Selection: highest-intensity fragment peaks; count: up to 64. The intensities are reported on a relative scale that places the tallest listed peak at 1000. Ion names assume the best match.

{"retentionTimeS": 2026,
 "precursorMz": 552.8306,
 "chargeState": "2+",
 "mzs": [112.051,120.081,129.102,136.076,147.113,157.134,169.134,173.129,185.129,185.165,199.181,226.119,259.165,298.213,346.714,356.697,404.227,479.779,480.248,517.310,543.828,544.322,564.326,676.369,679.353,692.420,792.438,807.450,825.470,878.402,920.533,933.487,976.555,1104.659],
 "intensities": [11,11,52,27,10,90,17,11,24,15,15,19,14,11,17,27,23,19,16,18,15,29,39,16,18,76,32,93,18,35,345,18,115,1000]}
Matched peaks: {"y1": 147.113, "y4": 564.326, "y5": 692.420, "y5 2+": 346.714, "y6": 807.450, "y6 2+": 404.227, "y7": 920.533, "y8 2+": 517.310, "b2": 185.129, "b3": 298.213, "b8 2+": 479.779, "y1-H2O": 129.102, "a2": 157.134, "parent-H2O 2+": 543.828, "parent-NH3 2+": 544.322, "parent": 1104.659, "Imm-F": 120.081}
ID: AILDKNFRK
Match probability: 0.99
Also possible: none found
Modifications: none
Theoretical neutral mass: 1103.6451 Da
Matched intensity: 82%
Bonds covered: 6 of 8
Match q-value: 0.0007

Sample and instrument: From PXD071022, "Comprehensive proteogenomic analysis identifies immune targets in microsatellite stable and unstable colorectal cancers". Material from Homo sapiens was analysed. Protease treatment was omitted before the peptides were measured. Measured on Orbitrap Ascend.